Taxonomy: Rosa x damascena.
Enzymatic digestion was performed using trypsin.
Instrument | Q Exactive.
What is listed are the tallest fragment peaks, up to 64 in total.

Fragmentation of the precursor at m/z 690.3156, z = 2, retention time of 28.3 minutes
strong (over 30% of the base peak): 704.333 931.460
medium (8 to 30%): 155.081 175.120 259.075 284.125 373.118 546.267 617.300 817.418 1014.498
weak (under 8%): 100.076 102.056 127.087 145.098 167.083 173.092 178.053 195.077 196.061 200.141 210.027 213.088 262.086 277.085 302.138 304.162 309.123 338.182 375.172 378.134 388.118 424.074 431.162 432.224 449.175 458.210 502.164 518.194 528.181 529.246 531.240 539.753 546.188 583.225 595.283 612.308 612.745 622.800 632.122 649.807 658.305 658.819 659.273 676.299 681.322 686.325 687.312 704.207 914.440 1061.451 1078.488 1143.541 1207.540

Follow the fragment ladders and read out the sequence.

In neutral form, the 2+ precursor at m/z 690.3156 has a mass of 1378.617 Da.

y-ion series, C-terminus onward, starting at 19.018 (water plus a proton):
y1 175.120: +156.102 = R
y2 304.162: +129.042 = E
y3 432.224: +128.062 = Q
y4 546.267: +114.043 = N
y5 617.300: +71.033 = A
y6 704.333: +87.033 = S
y7 817.418: +113.085 = L/I
y8 931.460: +114.042 = N
y9 1078.488: +147.028 = M(+15.99)
y10 1207.540: +129.052 = E
Beyond the last y ion, up to the whole peptide (MH+): 172.08 = a gap that may be A + T (this step gives no order)

b ions read from the N-terminal end; the starting point is a proton (1.007):
b2 173.092: +172.085 = a gap that may be A + T (this step gives no order)
b3 302.138: +129.046 = E
b4 449.175: +147.037 = M(+15.99)
b6 676.299: +227.124 = a gap that may be A + R, or L/I + N, or Q + V (this step gives no order)

The steps fix (172.085 Da)EM[Oxidation]NLSANQER, where a mass stands for residues that they leave open. L = Leu or Ile.

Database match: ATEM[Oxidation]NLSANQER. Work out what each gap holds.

172.085 = AT (calculated 172.085)
Calculated mass 1378.615 Da; observed 1378.617 Da.

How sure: firm, 99%
Peak identities: 175.120 -> y1+, 304.162 -> y2+, 432.224 -> y3+, 546.267 -> y4+, 617.300 -> y5+, 704.333 -> y6+, 817.418 -> y7+, 931.460 -> y8+, 1078.488 -> y9+, 539.753 -> y9++, 1207.540 -> y10+, 173.092 -> b2+, 302.138 -> b3+, 449.175 -> b4+, 676.299 -> b6+, 686.325 -> y6-H2O+, 687.312 -> y6-NH3+, 914.440 -> y8-NH3+, 1014.498 -> y9-CH4SO+, 531.240 -> y9-NH3++, 1143.541 -> y10-CH4SO+, 155.081 -> b2-H2O+, 284.125 -> b3-H2O+, 431.162 -> b4-H2O+, 546.188 -> b5-NH3+, 659.273 -> b6-NH3+, 145.098 -> a2+, 259.075 -> int(EM[Oxidation]-H2O), 262.086 -> int(M[Oxidation]N), 277.085 -> int(EM[Oxidation]), 375.172 -> int(M[Oxidation]NL), 378.134 -> int(TEM[Oxidation]), 102.056 -> imm E